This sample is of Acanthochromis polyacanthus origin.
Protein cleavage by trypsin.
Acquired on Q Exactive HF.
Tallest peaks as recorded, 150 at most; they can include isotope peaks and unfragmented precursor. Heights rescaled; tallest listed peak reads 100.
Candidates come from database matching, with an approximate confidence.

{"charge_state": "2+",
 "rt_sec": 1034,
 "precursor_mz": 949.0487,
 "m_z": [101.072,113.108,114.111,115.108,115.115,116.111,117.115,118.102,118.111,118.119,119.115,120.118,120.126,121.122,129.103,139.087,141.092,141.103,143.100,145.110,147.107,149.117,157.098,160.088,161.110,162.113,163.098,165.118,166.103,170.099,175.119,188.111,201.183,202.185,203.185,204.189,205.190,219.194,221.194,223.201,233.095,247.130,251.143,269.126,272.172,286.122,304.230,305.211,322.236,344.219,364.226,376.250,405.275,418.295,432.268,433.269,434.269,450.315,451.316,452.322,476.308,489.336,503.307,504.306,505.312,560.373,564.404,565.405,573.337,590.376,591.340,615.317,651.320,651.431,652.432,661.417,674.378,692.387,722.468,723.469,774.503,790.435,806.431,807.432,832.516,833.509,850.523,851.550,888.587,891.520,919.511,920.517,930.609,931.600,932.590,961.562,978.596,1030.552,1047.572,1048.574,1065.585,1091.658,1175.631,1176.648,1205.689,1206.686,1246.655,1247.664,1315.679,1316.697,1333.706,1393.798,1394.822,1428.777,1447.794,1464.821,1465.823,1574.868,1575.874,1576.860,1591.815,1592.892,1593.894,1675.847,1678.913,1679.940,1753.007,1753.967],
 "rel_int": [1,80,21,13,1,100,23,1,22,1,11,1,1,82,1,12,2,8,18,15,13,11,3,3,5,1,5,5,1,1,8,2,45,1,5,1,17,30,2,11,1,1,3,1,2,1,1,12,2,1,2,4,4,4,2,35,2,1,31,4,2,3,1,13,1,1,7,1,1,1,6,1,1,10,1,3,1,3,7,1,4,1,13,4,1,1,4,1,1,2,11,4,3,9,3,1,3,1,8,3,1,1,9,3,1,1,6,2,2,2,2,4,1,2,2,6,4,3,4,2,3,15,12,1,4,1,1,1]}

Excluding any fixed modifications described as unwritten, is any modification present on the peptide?
Yes, namely an iTRAQ 8-plex tag on the N-terminus and an iTRAQ 8-plex tag on K12.

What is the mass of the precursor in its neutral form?
1896.083 Da. Working: subtract the proton mass 1.00728 from the m/z, then multiply by 2.

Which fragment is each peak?
y1 451.316
y2 564.404
y3 651.431
y4 722.468
y5 850.523
y6 978.596
y7 1091.658
y8 1205.689
y10 1393.798
y11 1464.821
b1 433.269
b2 504.306
b3 591.340
b4 692.387
b5 806.431
b6 919.511
b7 1047.572
b8 1175.631
b9 1246.655
b10 1333.706
y5-H2O 832.516
y5-NH3 833.509
y6-NH3 961.562
y11-NH3 1447.794
b3-H2O 573.337
b4-H2O 674.378
b7-NH3 1030.552
b10-H2O 1315.679
b10-NH3 1316.697
b11-H2O 1428.777
a1 405.275
a2 476.308
a6 891.520
imm Q 101.072
intact tag 305.211
reporter 113.108
reporter 114.111
reporter 115.108
reporter 115.115
reporter 116.111
reporter 117.115
reporter 118.102
reporter 118.111
reporter 118.119
reporter 119.115
reporter 120.118
reporter 121.122
b1 isotope 434.269
y1 isotope 452.322
b2 isotope 505.312
y2 isotope 565.405
y3 isotope 652.432
y4 isotope 723.469
b5 isotope 807.432
b6 isotope 920.517
b7 isotope 1048.574
y8 isotope 1206.686
b9 isotope 1247.664
y11 isotope 1465.823

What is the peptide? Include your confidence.
[iTRAQ8plex]-QASTNLQQASLK[iTRAQ8plex] (99%)